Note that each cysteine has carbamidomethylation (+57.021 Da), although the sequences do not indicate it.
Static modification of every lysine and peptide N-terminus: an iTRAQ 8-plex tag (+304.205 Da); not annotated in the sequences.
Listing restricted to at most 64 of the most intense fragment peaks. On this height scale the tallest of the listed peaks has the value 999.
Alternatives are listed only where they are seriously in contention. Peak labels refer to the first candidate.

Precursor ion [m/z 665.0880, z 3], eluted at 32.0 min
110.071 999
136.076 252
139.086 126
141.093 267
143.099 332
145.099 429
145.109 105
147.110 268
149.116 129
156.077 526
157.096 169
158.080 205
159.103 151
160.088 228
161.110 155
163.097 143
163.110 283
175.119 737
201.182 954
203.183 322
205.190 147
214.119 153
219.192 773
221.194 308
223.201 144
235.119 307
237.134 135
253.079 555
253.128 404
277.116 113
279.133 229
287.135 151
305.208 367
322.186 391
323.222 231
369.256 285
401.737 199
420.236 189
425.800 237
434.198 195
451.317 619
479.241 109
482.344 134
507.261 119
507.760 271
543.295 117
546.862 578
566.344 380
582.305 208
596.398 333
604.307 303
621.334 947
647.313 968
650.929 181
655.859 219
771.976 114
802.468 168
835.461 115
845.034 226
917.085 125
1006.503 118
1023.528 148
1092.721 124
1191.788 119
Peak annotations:
451.317 y1 +K
566.344 y2 +D
802.468 y4 +HV
401.737 y4^2
369.256 b1^2 +K
425.800 b2^2 +I
482.344 b3^2 +L
1092.721 b4 +E
546.862 b4^2
1191.788 b5 +V
596.398 b5^2
771.976 b8^2 +HVD
110.071 imm(H)
First choice: KILEVHVDK (almost certain)
PTMs: only the fixed ones
Chemical formula: C70[13C]21H157N22[15N]3O23
Monoisotopic mass: 1992.2500 Da
Matched intensity: 23%
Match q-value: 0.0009
Source protein: Heat shock protein 40 (C7M84_005222, A0A3G2YPU5)
Protein positions: 206-214
Observed mass: 1992.242 Da
Order not shown by the fragments: H6-V7

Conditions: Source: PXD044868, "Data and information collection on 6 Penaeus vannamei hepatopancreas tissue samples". The specimen is from Penaeus vannamei. Recorded for this sample: material: hepatopancreas; treatment: white spot syndrome virus infection; time: 12 h post infection. Proteins were proteolysed with trypsin. The instrument used was Q Exactive HF.